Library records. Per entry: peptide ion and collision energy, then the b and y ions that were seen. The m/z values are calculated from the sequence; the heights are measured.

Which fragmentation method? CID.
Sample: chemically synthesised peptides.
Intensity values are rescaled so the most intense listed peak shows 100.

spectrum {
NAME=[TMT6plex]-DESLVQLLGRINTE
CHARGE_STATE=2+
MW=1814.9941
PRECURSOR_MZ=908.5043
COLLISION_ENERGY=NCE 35
345.1971: 42% b1 | 401.7245: 2% y7^2 | 458.2665: 13% y8^2 | 474.2397: 38% b2 | 476.2351: 2% y4 | 561.2718: 80% b3 | 628.3721: 11% y11^2 | 632.3362: 11% y5
670.8904: 60% b10^2 | 671.8881: 9% y12^2 | 674.3558: 84% b4 | 689.3577: 64% y6 | 727.4324: 31% b11^2 | 736.4094: 29% y13^2 | 773.4243: 91% b5 | 784.4539: 100% b12^2
802.4418: 42% y7 | 834.9777: 44% b13^2 | 901.4828: 11% b6 | 915.5258: 27% y8 | 1014.5669: 69% b7 | 1043.5844: 51% y9 | 1127.6510: 47% b8 | 1142.6528: 47% y10
1184.6724: 9% b9 | 1255.7368: 20% y11 | 1340.7736: 4% b10 | 1342.7689: 47% y12 | 1453.8575: 13% b11 | 1471.8115: 40% y13 | 1567.9005: 4% b12
}

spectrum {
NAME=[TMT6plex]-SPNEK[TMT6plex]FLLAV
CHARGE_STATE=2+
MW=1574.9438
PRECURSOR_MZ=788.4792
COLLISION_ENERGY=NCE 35
317.2022: 6% b1 | 415.2915: 1% y4 | 507.8029: 6% b5^2 | 528.2979: 3% b3 | 581.3370: 18% b6^2 | 581.8553: 7% y8^2 | 630.3817: 3% y9^2 | 637.8791: 52% b7^2
657.3405: 6% b4 | 694.4211: 100% b8^2 | 729.9397: 72% b9^2 | 919.6178: 5% y6 | 1014.5984: 1% b5 | 1161.6669: 1% b6 | 1162.7034: 1% y8 | 1259.7561: 12% y9
1274.7509: 1% b7
}

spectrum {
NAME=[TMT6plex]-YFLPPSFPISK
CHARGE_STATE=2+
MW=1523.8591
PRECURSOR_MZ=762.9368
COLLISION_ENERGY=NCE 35
234.1448: 8% y2 | 339.6947: 1% y6^2 | 347.2289: 1% y3 | 393.2336: 11% b1 | 444.2816: 40% y4 | 540.3019: 32% b2 | 566.8237: 1% y10^2 | 591.3501: 10% y5
653.3860: 100% b3 | 678.3821: 5% y6 | 750.4388: 12% b4 | 775.4349: 5% y7 | 847.4915: 1% b5 | 872.4876: 43% y8 | 934.5236: 16% b6 | 985.5717: 8% y9
1081.5920: 55% b7 | 1132.6401: 7% y10 | 1178.6448: 1% b8 | 1291.7288: 11% b9 | 1378.7609: 2% b10
}

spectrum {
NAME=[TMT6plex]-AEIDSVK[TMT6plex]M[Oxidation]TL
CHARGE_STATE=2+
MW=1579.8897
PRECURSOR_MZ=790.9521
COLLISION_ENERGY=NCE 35
301.2073: 9% b1 | 430.2499: 25% b2 | 543.3340: 15% b3 | 601.3633: 34% b7^2 | 658.3609: 100% b4 | 674.8810: 16% b8^2 | 725.4048: 22% b9^2 | 737.4429: 20% y4
745.3929: 9% b5 | 836.5113: 3% y5 | 844.4614: 11% b6 | 923.5433: 53% y6 | 1038.5703: 14% y7 | 1151.6543: 11% y8 | 1201.7192: 2% b7 | 1280.6969: 5% y9
}

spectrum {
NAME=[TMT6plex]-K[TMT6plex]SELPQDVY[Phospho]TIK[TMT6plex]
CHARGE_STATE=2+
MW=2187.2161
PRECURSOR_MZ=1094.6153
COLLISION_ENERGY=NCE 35
376.2757: 13% y1 | 489.3598: 3% y2 | 587.4281: 12% b1 | 588.2992: 8% y7^2 | 590.4075: 5% y3 | 628.8661: 1% b7^2 | 674.4601: 4% b2 | 678.4004: 1% b8^2
801.4049: 2% y11^2 | 803.5027: 23% b3 | 833.4371: 7% y4 | 906.9811: 1% b11^2 | 916.5868: 32% b4 | 932.5056: 26% y5 | 1013.6395: 2% b5 | 1047.5325: 100% y6
1141.6981: 5% b6 | 1175.5911: 6% y7 | 1256.7251: 22% b7 | 1272.6438: 18% y8 | 1355.7935: 3% b8 | 1385.7279: 4% y9 | 1601.8025: 3% y11 | 1812.9548: 2% b11
}

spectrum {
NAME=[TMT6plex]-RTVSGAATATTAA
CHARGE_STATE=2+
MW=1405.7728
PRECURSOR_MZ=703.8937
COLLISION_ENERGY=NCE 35
401.2426: 1% b6^2 | 436.7612: 2% b7^2 | 487.3190: 5% b2 | 586.3874: 2% b3 | 606.3093: 3% y7 | 623.8513: 87% b11^2 | 659.3698: 100% b12^2 | 673.4194: 16% b4
801.4780: 3% b6 | 872.5151: 4% b7 | 973.5628: 4% b8 | 1246.6953: 2% b11
}

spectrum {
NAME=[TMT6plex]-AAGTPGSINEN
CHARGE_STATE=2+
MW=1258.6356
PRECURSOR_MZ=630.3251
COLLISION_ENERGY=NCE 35
262.1034: 2% y2 | 301.2073: 8% b1 | 372.2444: 8% b2 | 376.1463: 18% y3 | 429.2659: 3% b3 | 489.2303: 6% y4 | 530.3136: 100% b4 | 576.2624: 8% y5
633.2839: 1% y6 | 684.3878: 5% b6 | 730.3366: 85% y7 | 771.4199: 10% b7 | 831.3843: 3% y8 | 884.5039: 41% b8 | 888.4058: 4% y9 | 959.4429: 6% y10
998.5468: 8% b9 | 1127.5895: 5% b10
}